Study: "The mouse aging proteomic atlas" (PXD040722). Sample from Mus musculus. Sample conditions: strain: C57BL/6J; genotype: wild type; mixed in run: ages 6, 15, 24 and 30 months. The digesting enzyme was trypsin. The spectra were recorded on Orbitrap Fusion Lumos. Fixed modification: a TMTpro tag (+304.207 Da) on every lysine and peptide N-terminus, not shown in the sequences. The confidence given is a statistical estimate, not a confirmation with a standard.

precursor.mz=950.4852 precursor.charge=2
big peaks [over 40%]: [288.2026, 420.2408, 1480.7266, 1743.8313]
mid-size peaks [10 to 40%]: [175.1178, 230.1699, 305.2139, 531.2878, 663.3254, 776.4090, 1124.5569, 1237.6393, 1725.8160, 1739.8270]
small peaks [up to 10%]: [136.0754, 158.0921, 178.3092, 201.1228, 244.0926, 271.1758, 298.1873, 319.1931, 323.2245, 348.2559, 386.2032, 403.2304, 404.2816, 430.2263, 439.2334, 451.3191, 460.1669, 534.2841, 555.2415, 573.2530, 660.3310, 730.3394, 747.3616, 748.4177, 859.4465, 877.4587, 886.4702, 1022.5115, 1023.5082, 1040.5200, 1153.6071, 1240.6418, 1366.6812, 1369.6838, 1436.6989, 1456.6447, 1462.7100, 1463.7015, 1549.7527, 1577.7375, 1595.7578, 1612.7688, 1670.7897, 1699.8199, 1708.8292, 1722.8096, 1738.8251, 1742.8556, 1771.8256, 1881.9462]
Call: N[+0.9840]NEITYLSEQDLR
Estimated confidence: near certain
Modifications: deamidation on N1 | Precursor mass error: +0.6 ppm | Explained intensity: 65% | Organism: Mus musculus | Measured neutral mass: 1898.956 Da | Residues whose order the peaks leave open: none
Peak labels:
136.0754 immonium Y
158.0921 y1-NH3
175.1178 y1
201.1228 internal-LS
244.0926 internal-NE
271.1758 y2-NH3
288.2026 y2
305.2139 whole tag
386.2032 y3-NH3
403.2304 y3
420.2408 b1
460.1669 internal-SEQD
531.2878 y4
534.2841 b2
660.3310 y5
663.3254 b3
730.3394 y6-NH3
747.3616 y6
748.4177 a4
776.4090 b4
859.4465 b5-H2O
877.4587 b5
1022.5115 b6-H2O
1023.5082 y8
1040.5200 b6
1124.5569 y9
1153.6071 b7
1237.6393 y10
1240.6418 b8
1366.6812 y11
1369.6838 b9
1462.7100 y12-H2O
1463.7015 y12-NH3
1480.7266 y12
1612.7688 b11
1708.8292 b12-NH3